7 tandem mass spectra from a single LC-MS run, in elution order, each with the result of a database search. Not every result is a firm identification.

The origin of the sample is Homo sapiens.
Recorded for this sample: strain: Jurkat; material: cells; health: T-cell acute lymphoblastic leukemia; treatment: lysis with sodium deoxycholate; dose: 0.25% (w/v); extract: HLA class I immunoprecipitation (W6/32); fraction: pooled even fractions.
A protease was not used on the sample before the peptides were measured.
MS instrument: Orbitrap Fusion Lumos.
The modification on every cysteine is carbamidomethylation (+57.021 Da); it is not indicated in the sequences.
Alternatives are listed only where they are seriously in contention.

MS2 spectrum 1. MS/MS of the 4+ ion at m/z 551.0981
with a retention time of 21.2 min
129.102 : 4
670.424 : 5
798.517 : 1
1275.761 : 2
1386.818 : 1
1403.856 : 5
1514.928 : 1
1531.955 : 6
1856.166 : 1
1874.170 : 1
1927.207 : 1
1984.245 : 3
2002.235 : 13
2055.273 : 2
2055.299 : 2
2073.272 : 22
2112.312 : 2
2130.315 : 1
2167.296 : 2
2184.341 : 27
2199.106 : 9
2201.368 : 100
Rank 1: KAGAAKPRKPAGAAKKPKKVAGA (90%)
Ion assignments: 670.424 [y7]; 798.517 [y8]; 1874.170 [y19]; 2002.235 [y21]; 2073.272 [y22]; 1275.761 [b14]; 1403.856 [b15]; 1531.955 [b16]; 1984.245 [b20]; 2055.299 [b21]; 2112.312 [b22]; 1386.818 [b15-NH3]; 1514.928 [b16-NH3]; 2201.368 [parent]

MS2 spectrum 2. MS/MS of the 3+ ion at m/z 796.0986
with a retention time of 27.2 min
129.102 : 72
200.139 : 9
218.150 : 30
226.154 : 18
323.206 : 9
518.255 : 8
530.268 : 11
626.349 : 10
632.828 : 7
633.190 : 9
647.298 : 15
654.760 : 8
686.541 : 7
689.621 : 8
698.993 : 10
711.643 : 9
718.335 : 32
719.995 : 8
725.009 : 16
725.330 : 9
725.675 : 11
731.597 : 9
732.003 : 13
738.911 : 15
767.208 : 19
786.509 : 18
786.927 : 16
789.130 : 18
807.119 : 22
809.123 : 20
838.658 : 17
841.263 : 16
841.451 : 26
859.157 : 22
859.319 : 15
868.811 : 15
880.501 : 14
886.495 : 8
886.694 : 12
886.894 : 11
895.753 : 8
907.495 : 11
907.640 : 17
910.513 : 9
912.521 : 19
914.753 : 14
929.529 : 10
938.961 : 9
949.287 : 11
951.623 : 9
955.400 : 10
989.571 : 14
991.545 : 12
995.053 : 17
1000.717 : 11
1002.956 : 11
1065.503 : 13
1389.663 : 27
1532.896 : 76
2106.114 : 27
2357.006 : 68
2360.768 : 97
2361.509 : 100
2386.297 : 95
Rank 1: none found

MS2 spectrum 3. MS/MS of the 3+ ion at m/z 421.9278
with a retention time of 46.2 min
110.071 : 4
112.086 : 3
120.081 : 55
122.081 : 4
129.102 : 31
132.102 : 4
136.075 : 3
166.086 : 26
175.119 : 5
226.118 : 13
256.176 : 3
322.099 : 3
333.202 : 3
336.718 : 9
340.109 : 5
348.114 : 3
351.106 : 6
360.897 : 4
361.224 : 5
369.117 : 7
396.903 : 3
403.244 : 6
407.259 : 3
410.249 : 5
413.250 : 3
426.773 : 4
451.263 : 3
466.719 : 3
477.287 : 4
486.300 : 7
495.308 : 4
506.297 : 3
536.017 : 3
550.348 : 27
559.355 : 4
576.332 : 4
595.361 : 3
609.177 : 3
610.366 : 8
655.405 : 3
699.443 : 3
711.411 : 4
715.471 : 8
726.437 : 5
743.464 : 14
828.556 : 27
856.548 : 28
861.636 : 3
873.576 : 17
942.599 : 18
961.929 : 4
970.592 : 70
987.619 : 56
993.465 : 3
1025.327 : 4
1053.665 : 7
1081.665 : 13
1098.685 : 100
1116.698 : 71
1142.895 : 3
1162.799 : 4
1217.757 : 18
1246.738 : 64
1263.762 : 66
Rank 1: RVFLRAINKF (99%)
Ion assignments: 166.086 [y1]; 256.176 [b2]; 403.244 [b3]; 336.718 [b5 2+]; 743.464 [b6]; 856.548 [b7]; 970.592 [b8]; 1098.685 [b9]; 120.081 [b2-NH3 2+]; 655.405 [b5-NH3]; 726.437 [b6-NH3]; 477.287 [b8-NH3 2+]; 1081.665 [b9-NH3]; 715.471 [a6]; 828.556 [a7]; 942.599 [a8]; 1263.762 [parent]; 112.086 [imm. R-NH3]

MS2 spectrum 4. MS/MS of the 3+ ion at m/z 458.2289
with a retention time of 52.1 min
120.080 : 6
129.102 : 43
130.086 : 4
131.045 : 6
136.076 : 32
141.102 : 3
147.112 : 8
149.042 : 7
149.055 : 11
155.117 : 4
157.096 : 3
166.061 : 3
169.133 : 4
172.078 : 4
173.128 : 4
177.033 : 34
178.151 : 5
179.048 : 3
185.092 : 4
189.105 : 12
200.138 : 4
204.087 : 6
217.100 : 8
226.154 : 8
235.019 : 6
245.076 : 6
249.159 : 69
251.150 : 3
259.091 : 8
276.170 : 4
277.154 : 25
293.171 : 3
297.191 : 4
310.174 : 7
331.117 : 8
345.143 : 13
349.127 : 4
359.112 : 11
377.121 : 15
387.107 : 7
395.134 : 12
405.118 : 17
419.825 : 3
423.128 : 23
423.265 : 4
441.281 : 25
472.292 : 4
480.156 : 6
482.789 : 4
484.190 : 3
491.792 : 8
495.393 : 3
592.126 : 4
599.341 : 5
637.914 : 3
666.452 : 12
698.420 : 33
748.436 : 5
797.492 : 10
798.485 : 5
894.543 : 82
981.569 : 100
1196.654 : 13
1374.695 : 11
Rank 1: unknown

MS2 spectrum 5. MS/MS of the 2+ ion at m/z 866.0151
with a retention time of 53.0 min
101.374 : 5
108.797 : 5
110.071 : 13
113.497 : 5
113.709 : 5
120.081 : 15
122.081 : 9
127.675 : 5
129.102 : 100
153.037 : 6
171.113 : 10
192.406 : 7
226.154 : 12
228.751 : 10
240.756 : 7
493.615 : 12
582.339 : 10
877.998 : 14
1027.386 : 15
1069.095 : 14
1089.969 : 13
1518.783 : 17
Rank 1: unknown

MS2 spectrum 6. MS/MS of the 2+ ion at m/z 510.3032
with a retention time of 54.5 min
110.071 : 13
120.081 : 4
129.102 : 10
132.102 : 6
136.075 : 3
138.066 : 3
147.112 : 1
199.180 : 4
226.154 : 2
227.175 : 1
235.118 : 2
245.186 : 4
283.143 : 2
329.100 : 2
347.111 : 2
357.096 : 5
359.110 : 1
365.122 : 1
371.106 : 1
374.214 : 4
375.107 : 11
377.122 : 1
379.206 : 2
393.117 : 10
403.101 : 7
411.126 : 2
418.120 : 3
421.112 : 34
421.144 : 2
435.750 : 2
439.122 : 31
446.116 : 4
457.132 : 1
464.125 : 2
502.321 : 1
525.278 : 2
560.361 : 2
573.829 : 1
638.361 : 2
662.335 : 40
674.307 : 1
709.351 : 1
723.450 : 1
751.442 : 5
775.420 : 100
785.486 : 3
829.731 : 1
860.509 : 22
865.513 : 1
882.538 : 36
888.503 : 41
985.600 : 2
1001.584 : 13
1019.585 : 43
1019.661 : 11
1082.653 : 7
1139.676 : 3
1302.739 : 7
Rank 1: HPRVGDLIL (90%)
Ion assignments: 132.102 [y1]; 245.186 [y2]; 785.486 [y7]; 882.538 [y8]; 235.118 [b2]; 662.335 [b6]; 775.420 [b7]; 888.503 [b8]; 227.175 [y2-H2O]; 865.513 [y8-NH3]; 379.206 [b7-H2O 2+]; 435.750 [b8-H2O 2+]; 860.509 [a8]; 525.278 [PRVGD internal]; 638.361 [PRVGDL internal]; 110.071 [imm. H]

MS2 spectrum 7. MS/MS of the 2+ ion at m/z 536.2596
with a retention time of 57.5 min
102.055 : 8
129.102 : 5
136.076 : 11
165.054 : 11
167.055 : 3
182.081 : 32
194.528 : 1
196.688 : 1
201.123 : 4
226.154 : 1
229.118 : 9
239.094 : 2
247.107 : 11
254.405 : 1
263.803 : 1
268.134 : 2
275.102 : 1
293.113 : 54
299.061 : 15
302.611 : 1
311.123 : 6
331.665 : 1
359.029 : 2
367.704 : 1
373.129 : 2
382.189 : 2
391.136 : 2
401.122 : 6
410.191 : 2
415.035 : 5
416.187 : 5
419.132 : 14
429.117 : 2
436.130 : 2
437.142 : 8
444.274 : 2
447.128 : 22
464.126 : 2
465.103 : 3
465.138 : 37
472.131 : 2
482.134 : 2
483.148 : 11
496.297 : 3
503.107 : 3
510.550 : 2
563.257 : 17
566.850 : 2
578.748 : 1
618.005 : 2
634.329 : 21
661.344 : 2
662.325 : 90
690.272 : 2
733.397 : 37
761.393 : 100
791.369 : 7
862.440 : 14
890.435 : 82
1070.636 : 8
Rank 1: unassigned